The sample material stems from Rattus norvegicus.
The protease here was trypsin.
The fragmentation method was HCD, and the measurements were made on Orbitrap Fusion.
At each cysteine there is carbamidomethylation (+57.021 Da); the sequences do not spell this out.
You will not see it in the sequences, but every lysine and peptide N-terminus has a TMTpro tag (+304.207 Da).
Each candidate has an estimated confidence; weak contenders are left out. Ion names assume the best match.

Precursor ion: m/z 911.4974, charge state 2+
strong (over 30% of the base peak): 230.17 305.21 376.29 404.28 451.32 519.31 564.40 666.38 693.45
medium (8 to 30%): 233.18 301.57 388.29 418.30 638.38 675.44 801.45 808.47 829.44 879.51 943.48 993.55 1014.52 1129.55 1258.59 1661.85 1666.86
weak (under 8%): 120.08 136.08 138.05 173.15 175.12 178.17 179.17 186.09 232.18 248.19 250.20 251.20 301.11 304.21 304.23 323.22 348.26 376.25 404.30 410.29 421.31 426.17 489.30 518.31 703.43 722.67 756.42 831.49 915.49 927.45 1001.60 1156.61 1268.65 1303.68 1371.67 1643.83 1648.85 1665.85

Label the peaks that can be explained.
451.32: y1, 564.40: y2, 693.45: y3, 808.47: y4, 879.51: y5, 993.55: y6, 1156.61: y7, 1303.68: y8, 404.28: b1, 519.31: b2, 666.38: b3, 829.44: b4, 943.48: b5, 1014.52: b6, 1129.55: b7, 1258.59: b8, 1371.67: b9, 675.44: y3-H2O, 376.29: a1, 638.38: a3, 801.45: a4, 915.49: a5, 186.09: internal-NA, 301.11: internal-NAD, 426.17: internal-DFY, 120.08: immonium F, 136.08: immonium Y, 305.21: whole tag

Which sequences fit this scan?
VDFYNADELK (99%)

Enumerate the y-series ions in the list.
y1, y2, y3, y4, y5, y6, y7 and y8.

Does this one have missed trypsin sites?
No site was missed.